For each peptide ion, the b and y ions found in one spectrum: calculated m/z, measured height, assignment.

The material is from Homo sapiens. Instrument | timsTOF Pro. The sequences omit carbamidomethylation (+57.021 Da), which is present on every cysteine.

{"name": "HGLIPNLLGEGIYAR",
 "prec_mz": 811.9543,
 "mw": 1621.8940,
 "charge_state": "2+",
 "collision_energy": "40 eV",
 "ions": [[195.088,42,"b(2)+"],[308.172,94,"b(3)+"],[409.219,12,"y(3)+"],[421.256,100,"b(4)+"],[518.309,12,"b(5)+"],[522.303,14,"y(4)+"],[579.325,18,"y(5)+"],[632.352,3,"b(6)+"],[708.367,14,"y(6)+"],[745.436,15,"b(7)+"],[765.389,20,"y(7)+"],[858.520,13,"b(8)+"],[878.473,42,"y(8)+"],[1044.584,6,"b(10)+"],[1105.600,11,"y(10)+"],[1202.653,29,"y(11)+"],[1315.737,14,"y(12)+"],[1485.842,3,"y(14)+"]]}

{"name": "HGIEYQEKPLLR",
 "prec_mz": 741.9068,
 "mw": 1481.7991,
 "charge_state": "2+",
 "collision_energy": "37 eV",
 "ions": [[308.172,89,"b(3)+"],[401.287,48,"y(3)+"],[437.214,56,"b(4)+"],[498.340,84,"y(4)+"],[600.278,30,"b(5)+"],[626.435,100,"y(5)+"],[728.336,27,"b(6)+"],[755.477,30,"y(6)+"],[857.379,33,"b(7)+"],[883.536,67,"y(7)+"],[1046.599,57,"y(8)+"],[1288.726,50,"y(10)+"],[1308.695,23,"b(11)+"],[1345.747,69,"y(11)+"]]}

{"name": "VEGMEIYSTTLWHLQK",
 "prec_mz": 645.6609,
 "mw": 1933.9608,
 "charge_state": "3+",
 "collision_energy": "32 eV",
 "ions": [[229.118,63,"b(2)+"],[275.171,48,"y(2)+"],[286.140,70,"b(3)+"],[388.255,16,"y(3)+"],[412.742,40,"y(6)++"],[417.180,17,"b(4)+"],[463.266,34,"y(7)++"],[525.314,88,"y(4)+"],[546.223,62,"b(5)+"],[557.306,32,"y(9)++"],[638.838,100,"y(10)++"],[659.307,31,"b(6)+"],[695.380,37,"y(11)++"],[711.394,47,"y(5)+"],[759.901,60,"y(12)++"],[824.478,40,"y(6)+"],[825.421,14,"y(13)++"],[853.932,73,"y(14)++"],[909.402,17,"b(8)+"],[918.453,39,"y(15)++"],[925.525,37,"y(7)+"],[1026.573,29,"y(8)+"],[1113.605,42,"y(9)+"],[1276.668,17,"y(10)+"],[1518.795,40,"y(12)+"]]}

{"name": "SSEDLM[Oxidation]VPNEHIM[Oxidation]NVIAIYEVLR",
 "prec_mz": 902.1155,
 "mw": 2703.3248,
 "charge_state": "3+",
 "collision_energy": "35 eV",
 "ions": [[387.271,27,"y(3)+"],[419.141,40,"b(4)+"],[532.225,61,"b(5)+"],[595.351,40,"y(10)++"],[668.868,35,"y(11)++"],[679.260,30,"b(6)+"],[679.377,45,"y(5)+"],[758.326,37,"b(13)++"],[778.329,78,"b(7)+"],[792.461,45,"y(6)+"],[793.940,30,"y(13)++"],[815.348,28,"b(14)++"],[863.499,48,"y(7)+"],[864.882,15,"b(15)++"],[875.382,14,"b(8)+"],[915.483,15,"y(15)++"],[921.424,27,"b(16)++"],[956.943,43,"b(17)++"],[964.009,100,"y(16)++"],[976.583,31,"y(8)+"],[1013.485,35,"b(18)++"],[1013.543,40,"y(17)++"],[1087.061,72,"y(18)++"],[1143.603,70,"y(19)++"],[1201.116,8,"y(20)++"],[1265.614,44,"b(22)++"],[1265.638,29,"y(21)++"],[1336.729,18,"y(11)+"]]}

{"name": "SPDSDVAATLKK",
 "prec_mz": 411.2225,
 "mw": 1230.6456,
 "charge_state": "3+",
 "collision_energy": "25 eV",
 "ions": [[275.208,100,"y(2)+"],[300.119,53,"b(3)+"],[316.211,83,"y(6)++"],[387.151,66,"b(4)+"],[388.292,59,"y(3)+"],[466.774,64,"y(9)++"],[489.340,85,"y(4)+"],[502.178,83,"b(5)+"],[543.277,32,"b(11)++"],[560.377,87,"y(5)+"],[601.246,66,"b(6)+"],[631.414,93,"y(6)+"],[730.482,67,"y(7)+"],[845.509,10,"y(8)+"],[932.541,51,"y(9)+"],[1047.568,47,"y(10)+"]]}

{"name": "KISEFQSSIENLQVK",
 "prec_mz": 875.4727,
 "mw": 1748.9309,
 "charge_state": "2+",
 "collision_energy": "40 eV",
 "ions": [[246.181,81,"y(2)+"],[374.240,85,"y(3)+"],[458.261,73,"b(4)+"],[487.324,75,"y(4)+"],[730.409,100,"y(6)+"],[820.420,78,"b(7)+"],[1017.557,58,"y(9)+"],[1145.616,76,"y(10)+"],[1149.579,37,"b(10)+"],[1421.727,42,"y(12)+"],[1508.759,78,"y(13)+"],[1603.833,17,"b(14)+"]]}

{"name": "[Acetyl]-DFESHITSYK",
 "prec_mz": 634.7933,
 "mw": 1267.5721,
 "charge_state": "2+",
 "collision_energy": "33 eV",
 "ions": [[305.113,55,"b(2)+"],[310.176,16,"y(2)+"],[397.208,88,"y(3)+"],[434.156,39,"b(3)+"],[498.256,100,"y(4)+"],[521.188,34,"b(4)+"],[611.340,28,"y(5)+"],[658.247,36,"b(5)+"],[748.399,47,"y(6)+"],[771.331,42,"b(6)+"],[835.431,47,"y(7)+"],[872.378,7,"b(7)+"],[964.473,93,"y(8)+"]]}